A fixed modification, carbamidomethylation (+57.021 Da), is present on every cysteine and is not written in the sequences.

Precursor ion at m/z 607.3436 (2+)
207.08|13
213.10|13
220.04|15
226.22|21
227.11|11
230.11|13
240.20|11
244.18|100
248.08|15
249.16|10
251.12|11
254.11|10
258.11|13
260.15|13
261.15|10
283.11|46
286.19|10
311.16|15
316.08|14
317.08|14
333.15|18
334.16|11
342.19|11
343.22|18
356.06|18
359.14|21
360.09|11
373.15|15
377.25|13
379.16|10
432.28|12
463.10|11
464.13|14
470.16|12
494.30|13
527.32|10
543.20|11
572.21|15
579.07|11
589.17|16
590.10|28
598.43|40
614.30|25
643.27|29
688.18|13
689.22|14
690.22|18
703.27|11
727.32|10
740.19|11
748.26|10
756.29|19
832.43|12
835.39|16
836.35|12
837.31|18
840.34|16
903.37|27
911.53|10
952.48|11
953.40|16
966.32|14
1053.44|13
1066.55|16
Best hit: QTEQIASLVPK
P(correct): 0.99
Mods: none; Elemental formula: C53H92N14O18; Monoisotopic mass: 1212.6714 Da; Explained intensity: 30%; Cleavages seen: 7 of 10; Neutral mass: 1212.673 Da; Residues the ladder does not order: Q1-T2, S7-L8, P10-K11
Peaks accounted for: b2-NH3 (213.10) | y2-H2O (226.22) | b2 (230.11) | y2 (244.18) | b3-NH3 (342.19) | y3 (343.22) | b3 (359.14) | b4-NH3 (470.16) | y5 (543.20) | precursor-H2O++ (598.43) | y6 (614.30) | y7 (727.32) | b9-H2O (952.48) | b9-NH3 (953.40)

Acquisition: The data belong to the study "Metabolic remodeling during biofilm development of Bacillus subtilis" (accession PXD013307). The sample comes from Bacillus subtilis subsp. subtilis NCIB 3610 = ATCC 6051 = DSM 10. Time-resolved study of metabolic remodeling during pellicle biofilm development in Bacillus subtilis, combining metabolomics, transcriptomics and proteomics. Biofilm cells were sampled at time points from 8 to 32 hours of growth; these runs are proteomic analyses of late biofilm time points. Experimental condition: strain: NCIB 3610; material: pellicle biofilm cells; time: 32 h. Digestion protease: trypsin. Fragmentation was carried out by HCD. MS2 resolution: low (0.5 m/z tolerance).